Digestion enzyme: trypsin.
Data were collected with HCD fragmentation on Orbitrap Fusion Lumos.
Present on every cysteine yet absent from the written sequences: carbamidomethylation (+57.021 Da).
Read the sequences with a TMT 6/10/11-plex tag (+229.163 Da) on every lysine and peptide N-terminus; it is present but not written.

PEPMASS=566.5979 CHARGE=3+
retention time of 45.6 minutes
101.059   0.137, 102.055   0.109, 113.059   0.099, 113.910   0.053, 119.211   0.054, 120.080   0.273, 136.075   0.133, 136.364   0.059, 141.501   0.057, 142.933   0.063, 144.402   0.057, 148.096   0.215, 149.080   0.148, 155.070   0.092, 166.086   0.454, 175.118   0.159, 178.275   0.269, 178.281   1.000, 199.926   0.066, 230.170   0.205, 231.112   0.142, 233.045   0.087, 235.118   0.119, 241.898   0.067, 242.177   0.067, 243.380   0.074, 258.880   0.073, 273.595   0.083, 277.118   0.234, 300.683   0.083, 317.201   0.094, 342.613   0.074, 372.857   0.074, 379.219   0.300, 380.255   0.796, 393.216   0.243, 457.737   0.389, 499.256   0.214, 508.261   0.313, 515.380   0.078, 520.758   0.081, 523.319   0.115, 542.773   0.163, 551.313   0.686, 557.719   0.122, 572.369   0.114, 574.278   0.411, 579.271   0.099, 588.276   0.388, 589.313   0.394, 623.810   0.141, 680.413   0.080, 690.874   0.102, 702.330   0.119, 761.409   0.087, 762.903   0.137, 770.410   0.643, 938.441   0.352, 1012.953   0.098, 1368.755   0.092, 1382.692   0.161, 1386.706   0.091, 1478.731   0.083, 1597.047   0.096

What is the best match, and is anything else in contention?
1. SPHPHETCVEEF (confidence 99%)

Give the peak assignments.
imm(E) = 102.055, imm(F) = 120.080, y1 = 166.086, whole tag = 230.170, y2-H2O = 277.118, b1 = 317.201, b5++ = 393.216, b6++ = 457.737, b7-H2O++ = 499.256, b7++ = 508.261, a3 = 523.319, b3 = 551.313, b8-H2O++ = 579.271, b8++ = 588.276, b10++ = 702.330